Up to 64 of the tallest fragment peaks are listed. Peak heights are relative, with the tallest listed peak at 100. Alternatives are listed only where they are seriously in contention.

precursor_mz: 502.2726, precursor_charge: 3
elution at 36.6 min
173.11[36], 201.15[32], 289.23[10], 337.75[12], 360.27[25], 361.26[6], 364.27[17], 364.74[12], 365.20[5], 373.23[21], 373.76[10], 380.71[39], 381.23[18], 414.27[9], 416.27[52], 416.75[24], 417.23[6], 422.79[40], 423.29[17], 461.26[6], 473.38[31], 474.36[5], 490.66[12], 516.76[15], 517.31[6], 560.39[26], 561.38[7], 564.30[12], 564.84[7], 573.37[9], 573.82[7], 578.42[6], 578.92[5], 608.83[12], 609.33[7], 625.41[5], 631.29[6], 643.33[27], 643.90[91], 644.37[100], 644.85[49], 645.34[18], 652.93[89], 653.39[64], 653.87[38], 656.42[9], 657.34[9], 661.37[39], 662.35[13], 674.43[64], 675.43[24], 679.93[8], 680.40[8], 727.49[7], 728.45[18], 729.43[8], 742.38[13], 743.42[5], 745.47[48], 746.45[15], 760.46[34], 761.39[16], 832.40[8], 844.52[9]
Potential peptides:
  SIMESIVANSLAAAK, almost certain, 99%
Modifications: none
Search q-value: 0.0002
What each peak is:
- 644.37: b13 2+
- 652.93: y13 2+
- 674.43: y7
- 416.27: b8 2+
- 745.47: y8
- 422.79: y9 2+
- 380.71: b7 2+
- 661.37: b6
- 173.11: a2
- 760.46: b7
- 201.15: b2
- 473.38: y5
- 643.33: b6-H2O
- 560.39: y6
- 360.27: y4
- 675.43: y7 isotope
- 373.23: y8 2+
- 728.45: y8-NH3
- 364.27: y8-H2O 2+
- 761.39: b7 isotope
- 746.45: y8 isotope
- 516.76: b10 2+
- 662.35: b6 isotope
- 742.38: b7-H2O
- 608.83: b12 2+
- 337.75: y7 2+
- 564.30: b11-H2O 2+
- 289.23: y3
- 656.42: y7-H2O
- 573.37: b11 2+
- 844.52: y9
- 679.93: b14 2+
- 729.43: y8-NH3 isotope
- 561.38: y6 isotope
- 727.49: y8-H2O
- 461.26: b4
- 578.42: y12-H2O 2+
- 361.26: y4 isotope
- 474.36: y5 isotope
- 743.42: b7-H2O isotope

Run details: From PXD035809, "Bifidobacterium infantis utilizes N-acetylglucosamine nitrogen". The study's record names Bifidobacterium longum subsp. infantis and Bifidobacterium longum subsp. infantis ATCC 15697 = JCM 1222 = DSM 20088. Conditions of this sample: strain: ATCC 15697 (UMA 272); material: cells; medium: modified MRS with L-cysteine 0.03% only; time: mid-exponential phase. Digest: trypsin. The measurements were made on Orbitrap Fusion. Expect fragment mass errors of up to 0.5 m/z.